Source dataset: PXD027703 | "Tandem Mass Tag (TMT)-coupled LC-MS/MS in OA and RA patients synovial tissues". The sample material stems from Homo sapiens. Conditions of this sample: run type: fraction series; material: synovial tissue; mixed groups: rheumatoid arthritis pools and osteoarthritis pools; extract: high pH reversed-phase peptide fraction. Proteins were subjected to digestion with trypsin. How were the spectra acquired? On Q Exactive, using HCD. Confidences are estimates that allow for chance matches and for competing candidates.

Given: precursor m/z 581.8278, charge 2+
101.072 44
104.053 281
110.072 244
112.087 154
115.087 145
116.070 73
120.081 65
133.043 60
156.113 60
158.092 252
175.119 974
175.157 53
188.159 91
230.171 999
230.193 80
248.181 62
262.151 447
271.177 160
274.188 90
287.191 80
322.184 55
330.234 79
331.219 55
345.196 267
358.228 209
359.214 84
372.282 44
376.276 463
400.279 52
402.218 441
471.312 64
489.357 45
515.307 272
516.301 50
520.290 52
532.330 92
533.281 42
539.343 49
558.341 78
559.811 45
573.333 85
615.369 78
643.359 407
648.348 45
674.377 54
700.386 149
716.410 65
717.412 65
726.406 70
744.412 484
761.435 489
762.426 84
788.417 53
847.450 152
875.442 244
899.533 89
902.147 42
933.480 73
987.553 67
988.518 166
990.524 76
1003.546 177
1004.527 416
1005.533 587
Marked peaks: 175.119 (y1+), 520.290 (y4+), 648.348 (y5+), 761.435 (y6+), 287.191 (b1+), 402.218 (b2+), 515.307 (b3+), 643.359 (b4+), 744.412 (b5+), 875.442 (b6+), 988.518 (b7+), 158.092 (y1-NH3+), 271.177 (y2-NH3+), 726.406 (b5-H2O+), 615.369 (a4+), 716.410 (a5+), 847.450 (a6+), 101.072 (immonium Q), 104.053 (immonium M), 112.087 (immonium R-NH3), 230.171 (intact tag)
Candidate: (tmt)-GDLQTMLR - 0.99
Mods: a TMT 6/10/11-plex tag on the N-terminus
Cleavages seen: 7 of 7
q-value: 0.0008
Observed mass: 1161.641 Da